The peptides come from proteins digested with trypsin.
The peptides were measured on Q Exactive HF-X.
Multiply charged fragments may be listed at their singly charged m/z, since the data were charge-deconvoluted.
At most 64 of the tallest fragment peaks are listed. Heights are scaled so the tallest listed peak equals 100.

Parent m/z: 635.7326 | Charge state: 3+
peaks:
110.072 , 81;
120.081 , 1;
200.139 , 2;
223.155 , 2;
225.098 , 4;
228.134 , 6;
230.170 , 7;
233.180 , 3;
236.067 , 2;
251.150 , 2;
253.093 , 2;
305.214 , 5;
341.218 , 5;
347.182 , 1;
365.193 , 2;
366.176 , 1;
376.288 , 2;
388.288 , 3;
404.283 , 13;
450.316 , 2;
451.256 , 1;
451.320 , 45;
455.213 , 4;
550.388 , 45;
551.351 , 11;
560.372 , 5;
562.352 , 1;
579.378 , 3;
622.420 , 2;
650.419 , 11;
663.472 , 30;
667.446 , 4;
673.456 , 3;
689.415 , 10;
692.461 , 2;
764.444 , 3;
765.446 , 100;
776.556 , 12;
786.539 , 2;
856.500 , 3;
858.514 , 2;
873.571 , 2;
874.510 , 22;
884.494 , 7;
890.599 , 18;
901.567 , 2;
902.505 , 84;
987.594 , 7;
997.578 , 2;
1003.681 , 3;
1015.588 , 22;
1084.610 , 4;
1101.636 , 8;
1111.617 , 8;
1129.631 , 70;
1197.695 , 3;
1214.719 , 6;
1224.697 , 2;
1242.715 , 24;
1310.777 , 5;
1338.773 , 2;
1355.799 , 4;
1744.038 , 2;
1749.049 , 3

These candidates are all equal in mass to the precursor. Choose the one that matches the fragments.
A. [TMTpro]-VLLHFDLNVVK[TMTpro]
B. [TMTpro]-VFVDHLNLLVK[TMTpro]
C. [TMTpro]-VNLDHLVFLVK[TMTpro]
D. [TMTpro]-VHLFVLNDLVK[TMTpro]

Candidate B. Matched b and y ions per candidate: 4 for A, 15 for B, 6 for C and 6 for D.

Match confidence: 99%
Ion assignments:
* 110.072 = immonium H
* 120.081 = immonium F
* 200.139 = int(LN-CO)
* 223.155 = int(HL-CO)
* 225.098 = int(DH-CO)
* 228.134 = int(LN)
* 251.150 = int(HL)
* 253.093 = int(DH)
* 305.214 = whole tag
* 341.218 = int(LNL)
* 365.193 = int(HLN)
* 366.176 = int(DHL)
* 376.288 = a1
* 404.283 = b1
* 451.320 = y1
* 550.388 = y2
* 551.351 = b2
* 622.420 = a3
* 650.419 = b3
* 663.472 = y3
* 765.446 = b4
* 776.556 = y4
* 873.571 = y5-NH3
* 874.510 = a5
* 884.494 = b5-H2O
* 890.599 = y5
* 902.505 = b5
* 987.594 = a6
* 997.578 = b6-H2O
* 1003.681 = y6
* 1015.588 = b6
* 1101.636 = a7
* 1111.617 = b7-H2O
* 1129.631 = b7
* 1214.719 = a8
* 1224.697 = b8-H2O
* 1242.715 = b8
* 1338.773 = b9-NH3
* 1355.799 = b9